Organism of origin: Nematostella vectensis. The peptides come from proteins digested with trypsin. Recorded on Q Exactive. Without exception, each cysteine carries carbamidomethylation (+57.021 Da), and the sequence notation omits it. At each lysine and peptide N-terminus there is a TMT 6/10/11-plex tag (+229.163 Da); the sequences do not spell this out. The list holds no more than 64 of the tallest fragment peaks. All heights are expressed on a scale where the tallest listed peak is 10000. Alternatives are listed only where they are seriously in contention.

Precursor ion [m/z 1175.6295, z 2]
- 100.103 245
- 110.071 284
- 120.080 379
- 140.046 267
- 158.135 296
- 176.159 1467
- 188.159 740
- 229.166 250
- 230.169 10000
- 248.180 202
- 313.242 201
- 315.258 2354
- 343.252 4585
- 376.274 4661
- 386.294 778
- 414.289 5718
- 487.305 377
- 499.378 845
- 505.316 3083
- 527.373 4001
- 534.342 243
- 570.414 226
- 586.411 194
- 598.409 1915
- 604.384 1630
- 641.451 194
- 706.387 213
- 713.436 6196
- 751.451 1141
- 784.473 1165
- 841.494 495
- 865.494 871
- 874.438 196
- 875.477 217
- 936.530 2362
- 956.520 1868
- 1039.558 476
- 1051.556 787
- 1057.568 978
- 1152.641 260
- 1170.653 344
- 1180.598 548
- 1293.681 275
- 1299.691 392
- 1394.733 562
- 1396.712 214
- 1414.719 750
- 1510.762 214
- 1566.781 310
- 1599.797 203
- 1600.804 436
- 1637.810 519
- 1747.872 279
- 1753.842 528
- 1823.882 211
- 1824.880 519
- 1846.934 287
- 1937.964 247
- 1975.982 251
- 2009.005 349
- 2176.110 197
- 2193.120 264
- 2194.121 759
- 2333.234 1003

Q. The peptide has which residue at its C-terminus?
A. Lysine, K.

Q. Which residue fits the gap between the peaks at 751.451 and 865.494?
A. Subtraction gives 114.043, which matches the residue mass of asparagine (N) (114.043).

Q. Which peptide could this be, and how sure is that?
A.
1. LALADAGDTLEDANFVEK (0.99)

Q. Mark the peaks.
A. 120.080 is Imm-F; 230.169 is intact tag; 315.258 is a1; 343.252 is b1; 376.274 is y1; 386.294 is a2; 414.289 is b2; 487.305 is y2-H2O; 499.378 is a3; 505.316 is y2; 527.373 is b3; 570.414 is a4; 598.409 is b4; 604.384 is y3; 713.436 is b5; 751.451 is y4; 784.473 is b6; 841.494 is b7; 865.494 is y5; 936.530 is y6; 956.520 is b8; 1039.558 is b9-H2O; 1051.556 is y7; 1057.568 is b9; 1152.641 is b10-H2O; 1170.653 is b10; 1180.598 is y8; 1293.681 is y9; 1299.691 is b11; 1394.733 is y10; 1396.712 is b12-H2O; 1414.719 is b12; 1566.781 is y12; 1599.797 is b14; 1637.810 is y13; 1823.882 is y15

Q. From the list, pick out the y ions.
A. y1, y2, y3, y4, y5, y6, y7, y8, y9, y10, y12, y13 and y15.

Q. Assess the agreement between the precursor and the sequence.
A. m/z (calc) = 1175.6308; error = -1.1 ppm.